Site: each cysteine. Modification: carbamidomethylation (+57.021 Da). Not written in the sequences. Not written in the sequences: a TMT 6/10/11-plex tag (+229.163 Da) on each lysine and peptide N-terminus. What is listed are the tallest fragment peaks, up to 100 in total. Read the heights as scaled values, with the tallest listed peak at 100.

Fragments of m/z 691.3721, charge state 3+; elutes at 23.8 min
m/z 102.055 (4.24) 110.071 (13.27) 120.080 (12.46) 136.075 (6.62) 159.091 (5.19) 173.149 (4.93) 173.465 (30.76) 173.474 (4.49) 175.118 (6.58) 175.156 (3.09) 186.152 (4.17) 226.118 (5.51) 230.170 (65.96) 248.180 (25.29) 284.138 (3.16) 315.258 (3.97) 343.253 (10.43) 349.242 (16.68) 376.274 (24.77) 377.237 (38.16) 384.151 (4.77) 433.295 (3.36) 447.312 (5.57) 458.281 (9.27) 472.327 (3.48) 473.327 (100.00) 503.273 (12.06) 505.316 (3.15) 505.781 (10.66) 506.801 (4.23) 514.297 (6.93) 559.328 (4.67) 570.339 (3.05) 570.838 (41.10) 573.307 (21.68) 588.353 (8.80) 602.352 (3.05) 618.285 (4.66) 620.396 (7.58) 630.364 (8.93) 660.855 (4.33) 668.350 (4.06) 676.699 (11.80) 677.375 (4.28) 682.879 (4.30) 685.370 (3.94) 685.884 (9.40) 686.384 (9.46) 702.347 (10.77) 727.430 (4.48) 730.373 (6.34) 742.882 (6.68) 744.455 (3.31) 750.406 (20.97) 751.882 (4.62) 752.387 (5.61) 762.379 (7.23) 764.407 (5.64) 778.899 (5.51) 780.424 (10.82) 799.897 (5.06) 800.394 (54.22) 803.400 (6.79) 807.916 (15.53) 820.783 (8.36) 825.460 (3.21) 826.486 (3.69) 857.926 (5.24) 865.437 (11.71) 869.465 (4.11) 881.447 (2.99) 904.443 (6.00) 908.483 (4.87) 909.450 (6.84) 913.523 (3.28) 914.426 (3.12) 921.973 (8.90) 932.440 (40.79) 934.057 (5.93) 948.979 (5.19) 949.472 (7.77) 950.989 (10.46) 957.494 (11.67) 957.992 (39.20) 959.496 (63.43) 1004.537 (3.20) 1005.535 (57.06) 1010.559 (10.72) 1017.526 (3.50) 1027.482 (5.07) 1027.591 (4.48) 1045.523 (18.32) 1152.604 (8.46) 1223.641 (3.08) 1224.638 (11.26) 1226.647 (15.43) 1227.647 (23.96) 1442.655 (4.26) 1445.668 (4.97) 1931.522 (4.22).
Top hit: LDDETELPWRDPK
Confidence in the match: very high
Mods: only the fixed ones | Formula: C87[13C]8H148N20[15N]2O29 | Precursor mass error: -2.3 ppm | Share of listed intensity explained: 46% | Cleavages seen: 11 of 12 | Source protein: Putative very-long-chain protein (CTHT_0040520, G0SA02) | Residues whose order the peaks leave open: P8-W9
Identified fragments: y2 (473.327) | whole tag (230.170) | b11++ (800.394) | y7++ (570.838) | b6 (932.440) | y1 (376.274) | b3 (573.307) | y10++ (750.406) | b7 (1045.523) | y11++ (807.916) | y12++ (865.437) | b4 (702.347) | y6-NH3 (1010.559) | y6-NH3++ (505.781) | b1 (343.253) | y9++ isotope (686.384) | y9++ (685.884) | b2 (458.281) | y3 (588.353) | y6++ (514.297) | b5 (803.400) | b10++ (742.882) | a6 (904.443) | Imm-W (159.091) | y4-NH3 (727.430) | y6 (1027.591) | y9-NH3++ (677.375) | Imm-E (102.055) | a1 (315.258) | parent-H2O+++ (685.370) | a7 (1017.526) | y4 (744.455) | b6-H2O (914.426) | y3-H2O (570.339)

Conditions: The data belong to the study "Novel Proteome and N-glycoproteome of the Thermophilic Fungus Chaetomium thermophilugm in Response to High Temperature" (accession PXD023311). Species of origin: Thermochaetoides thermophila. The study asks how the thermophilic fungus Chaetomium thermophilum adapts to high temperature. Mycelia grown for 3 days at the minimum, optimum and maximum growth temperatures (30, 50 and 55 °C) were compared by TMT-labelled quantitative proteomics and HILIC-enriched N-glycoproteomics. Sample details: strain: CGMCC 3.17990; material: mycelium; medium: CCM medium; time: 3 days growth; temperature: 30, 50 and 55 °C mixed in one TMT set; fraction: 8. Enzyme: trypsin. Spectra were acquired by HCD fragmentation; the instrument was Q Exactive Plus.